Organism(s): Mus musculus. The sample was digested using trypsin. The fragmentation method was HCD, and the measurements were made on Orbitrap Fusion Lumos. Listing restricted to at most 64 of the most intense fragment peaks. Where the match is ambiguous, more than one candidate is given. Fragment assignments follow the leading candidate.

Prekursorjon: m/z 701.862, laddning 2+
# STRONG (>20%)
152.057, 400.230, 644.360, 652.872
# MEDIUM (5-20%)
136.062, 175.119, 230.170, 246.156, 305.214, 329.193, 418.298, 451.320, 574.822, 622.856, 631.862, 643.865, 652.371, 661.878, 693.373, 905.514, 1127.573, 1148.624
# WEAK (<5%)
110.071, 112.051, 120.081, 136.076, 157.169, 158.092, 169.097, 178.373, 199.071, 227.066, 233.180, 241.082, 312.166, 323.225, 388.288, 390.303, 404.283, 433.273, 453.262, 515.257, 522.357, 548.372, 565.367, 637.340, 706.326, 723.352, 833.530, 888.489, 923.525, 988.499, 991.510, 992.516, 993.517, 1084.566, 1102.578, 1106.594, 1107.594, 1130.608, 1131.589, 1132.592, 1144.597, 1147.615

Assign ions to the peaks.
y1+ = 175.119; y3+ = 329.193; y4+ = 400.230; y5+ = 515.257; b1+ = 418.298; b2+ = 565.367; y1-NH3+ = 158.092; y3-NH3+ = 312.166; b5-H3PO4+ = 905.514; b5-H3PO4++ = 453.262; a1+ = 390.303; p-H3PO4++ = 652.872; imm. F = 120.081; whole tag = 305.214

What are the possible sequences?
[TMTpro]-LFS[Phospho]RDAPGR (confidence 0.99)

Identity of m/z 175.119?
The peak at m/z 175.119 belongs to y1+, i.e. the last residue (R), charge 1+.

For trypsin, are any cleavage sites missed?
The enzyme failed to cut after R4, giving a count of 1.

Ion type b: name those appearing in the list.
b1 and b2.

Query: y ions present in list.
y1, y3, y4 and y5.